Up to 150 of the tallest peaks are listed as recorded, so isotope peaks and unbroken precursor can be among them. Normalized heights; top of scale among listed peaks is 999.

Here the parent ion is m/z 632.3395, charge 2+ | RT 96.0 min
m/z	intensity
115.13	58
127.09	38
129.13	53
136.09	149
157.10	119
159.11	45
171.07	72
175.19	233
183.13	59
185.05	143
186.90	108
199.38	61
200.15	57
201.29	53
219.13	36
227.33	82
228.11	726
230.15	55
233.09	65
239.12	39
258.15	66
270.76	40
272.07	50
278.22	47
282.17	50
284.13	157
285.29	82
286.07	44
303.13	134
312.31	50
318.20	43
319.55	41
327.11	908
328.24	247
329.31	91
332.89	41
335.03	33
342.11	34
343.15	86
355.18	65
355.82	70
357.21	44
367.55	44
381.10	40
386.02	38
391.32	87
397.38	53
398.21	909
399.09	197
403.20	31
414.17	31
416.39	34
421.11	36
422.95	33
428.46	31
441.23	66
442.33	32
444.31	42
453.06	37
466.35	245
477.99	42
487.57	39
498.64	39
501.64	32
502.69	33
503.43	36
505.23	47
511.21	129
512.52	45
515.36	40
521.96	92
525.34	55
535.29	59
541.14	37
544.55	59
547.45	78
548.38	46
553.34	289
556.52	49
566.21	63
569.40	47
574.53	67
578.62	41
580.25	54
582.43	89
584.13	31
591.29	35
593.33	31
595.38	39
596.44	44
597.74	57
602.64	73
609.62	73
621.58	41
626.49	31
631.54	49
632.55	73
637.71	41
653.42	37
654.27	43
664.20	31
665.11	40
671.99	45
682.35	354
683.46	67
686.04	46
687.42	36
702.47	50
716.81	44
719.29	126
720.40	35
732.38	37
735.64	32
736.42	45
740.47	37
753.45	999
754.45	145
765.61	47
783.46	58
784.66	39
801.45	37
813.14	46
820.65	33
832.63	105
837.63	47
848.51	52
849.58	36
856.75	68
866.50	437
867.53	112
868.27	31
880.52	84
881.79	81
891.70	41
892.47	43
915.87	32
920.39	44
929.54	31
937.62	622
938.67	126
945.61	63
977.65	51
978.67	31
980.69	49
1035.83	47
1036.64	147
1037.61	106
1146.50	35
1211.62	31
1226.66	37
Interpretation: (carb)-AIVALAESYQR
How sure: probable, 90%
Runners-up: none in contention
Modifications: carbamylation on the N-terminus
Theoretical neutral mass: 1262.6619 Da
Error: +2.0 ppm
Cleavages seen: 10 of 10
Precursor neutral mass: 1262.664 Da
Marked peaks:
| m/z | ion |
|---|---|
| 115.13 | b1 |
| 136.09 | Y immonium |
| 157.10 | y1-H2O |
| 175.19 | y1 |
| 228.11 | b2 |
| 303.13 | y2 |
| 327.11 | b3 |
| 398.21 | b4 |
| 399.09 | b4 13C |
| 466.35 | y3 |
| 535.29 | y4-H2O |
| 553.34 | y4 |
| 582.43 | b6 |
| 682.35 | y5 |
| 736.42 | y6-NH3 |
| 753.45 | y6 |
| 754.45 | y6 13C |
| 848.51 | y7-H2O |
| 849.58 | y7-H2O 13C |
| 866.50 | y7 |
| 867.53 | y7 13C |
| 937.62 | y8 |
| 938.67 | y8 13C |
| 1036.64 | y9 |
| 1037.61 | y9 13C |

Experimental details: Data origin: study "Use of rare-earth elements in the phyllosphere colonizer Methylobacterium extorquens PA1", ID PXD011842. Sample origin: Methylorubrum extorquens PA1. Conditions of this sample: strain: PA1; material: bacterial cells. The proteins were cleaved with trypsin. Instrument and fragmentation method: Orbitrap Fusion, HCD. MS2 resolution: low (0.5 m/z tolerance).